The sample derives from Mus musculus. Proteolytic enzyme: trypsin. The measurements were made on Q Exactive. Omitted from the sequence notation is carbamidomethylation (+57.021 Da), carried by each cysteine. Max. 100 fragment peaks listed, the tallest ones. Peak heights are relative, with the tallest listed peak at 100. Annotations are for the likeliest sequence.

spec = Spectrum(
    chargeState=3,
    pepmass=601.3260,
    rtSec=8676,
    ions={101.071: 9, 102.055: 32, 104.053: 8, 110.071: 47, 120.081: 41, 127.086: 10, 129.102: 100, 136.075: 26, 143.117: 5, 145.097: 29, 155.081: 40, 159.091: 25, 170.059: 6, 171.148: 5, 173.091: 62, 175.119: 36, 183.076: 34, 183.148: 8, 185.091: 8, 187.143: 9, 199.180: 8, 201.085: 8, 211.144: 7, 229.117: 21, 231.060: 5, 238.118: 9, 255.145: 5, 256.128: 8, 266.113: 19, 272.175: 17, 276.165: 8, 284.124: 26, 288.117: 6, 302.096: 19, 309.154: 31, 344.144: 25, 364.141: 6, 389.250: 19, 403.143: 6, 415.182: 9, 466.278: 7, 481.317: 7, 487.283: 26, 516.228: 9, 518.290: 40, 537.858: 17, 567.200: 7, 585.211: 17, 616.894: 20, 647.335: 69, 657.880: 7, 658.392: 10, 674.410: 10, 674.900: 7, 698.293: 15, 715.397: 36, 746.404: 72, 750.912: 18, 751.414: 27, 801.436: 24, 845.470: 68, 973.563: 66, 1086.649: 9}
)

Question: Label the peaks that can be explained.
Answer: {"175.119": "y1+", "276.165": "y2+", "389.250": "y3+", "518.290": "y4+", "647.335": "y5+", "746.404": "y6+", "845.470": "y7+", "973.563": "y8+", "487.283": "y8++", "1086.649": "y9+", "657.880": "y11++", "715.397": "y12++", "750.912": "y13++", "801.436": "y14++", "201.085": "b2+", "183.076": "b2-H2O+", "284.124": "b3-H2O+", "585.211": "b6-H2O+", "698.293": "b7-H2O+", "102.055": "a1+", "173.091": "a2+", "229.117": "internal DL", "231.060": "internal DD", "288.117": "internal TAD", "302.096": "internal ADD", "344.144": "internal DDL", "403.143": "internal TADD", "415.182": "internal ADDL", "751.414": "y13++ 13C"}

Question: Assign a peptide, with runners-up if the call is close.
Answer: EATADDLIKVVEELTR [fairly high]

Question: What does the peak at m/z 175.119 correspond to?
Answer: Assignment for m/z 175.119: y1+, i.e. the last residue (R), charge 1+.

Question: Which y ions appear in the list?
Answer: y1, y2, y3, y4, y5, y6, y7, y8, y9, y11, y12, y13 and y14.